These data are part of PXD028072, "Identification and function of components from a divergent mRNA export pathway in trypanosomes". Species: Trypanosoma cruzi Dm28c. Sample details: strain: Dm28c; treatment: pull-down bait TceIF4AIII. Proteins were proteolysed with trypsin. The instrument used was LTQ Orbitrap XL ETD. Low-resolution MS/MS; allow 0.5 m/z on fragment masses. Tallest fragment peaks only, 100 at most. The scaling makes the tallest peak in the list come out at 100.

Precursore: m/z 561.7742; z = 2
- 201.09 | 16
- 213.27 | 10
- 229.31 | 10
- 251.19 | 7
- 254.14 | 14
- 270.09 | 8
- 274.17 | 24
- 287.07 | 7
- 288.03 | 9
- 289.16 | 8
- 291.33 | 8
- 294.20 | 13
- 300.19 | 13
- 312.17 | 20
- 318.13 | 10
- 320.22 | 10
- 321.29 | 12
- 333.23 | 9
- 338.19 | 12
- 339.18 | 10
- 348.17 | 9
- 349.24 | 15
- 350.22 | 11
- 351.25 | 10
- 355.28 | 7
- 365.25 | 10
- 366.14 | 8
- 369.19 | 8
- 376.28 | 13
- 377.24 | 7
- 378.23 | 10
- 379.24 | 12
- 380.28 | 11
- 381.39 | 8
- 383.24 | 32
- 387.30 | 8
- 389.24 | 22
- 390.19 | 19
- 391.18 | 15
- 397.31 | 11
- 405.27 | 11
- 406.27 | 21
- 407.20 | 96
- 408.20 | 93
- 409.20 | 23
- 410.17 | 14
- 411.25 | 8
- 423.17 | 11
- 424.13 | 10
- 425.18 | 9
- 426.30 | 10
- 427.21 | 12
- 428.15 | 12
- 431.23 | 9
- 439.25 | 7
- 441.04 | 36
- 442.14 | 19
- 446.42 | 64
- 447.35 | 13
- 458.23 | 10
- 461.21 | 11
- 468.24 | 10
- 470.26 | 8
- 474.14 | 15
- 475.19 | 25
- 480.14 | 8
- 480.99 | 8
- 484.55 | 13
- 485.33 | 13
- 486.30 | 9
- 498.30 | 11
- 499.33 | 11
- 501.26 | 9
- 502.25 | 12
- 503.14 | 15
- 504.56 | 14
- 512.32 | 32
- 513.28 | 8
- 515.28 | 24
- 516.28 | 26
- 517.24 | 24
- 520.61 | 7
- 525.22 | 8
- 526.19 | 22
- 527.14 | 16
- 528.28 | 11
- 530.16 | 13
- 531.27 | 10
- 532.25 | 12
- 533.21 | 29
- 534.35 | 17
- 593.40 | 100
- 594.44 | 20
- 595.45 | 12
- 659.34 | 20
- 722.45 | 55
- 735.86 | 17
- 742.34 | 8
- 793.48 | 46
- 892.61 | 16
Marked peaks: y2 (274.17), y3 (389.24), y4 (446.42), y5 (593.40), y6 (722.45), y7 (793.48), y8 (892.61), b2-18 (213.27), b3-18 (312.17), b4-18 (383.24), b5-18 (512.32), b6-18 (659.34), y4 isotope (447.35), b5-18 isotope (513.28), y5 isotope (594.44)
ID: ETVAEFGDVR (confidence 0.99)
Matched intensity: 28%; Bonds covered: 7 of 9; From protein: Uncharacterized protein (TCDM_02039, V5DPB1); Taxon: Trypanosoma cruzi; Order taken from the database: E1-T2, V9-R10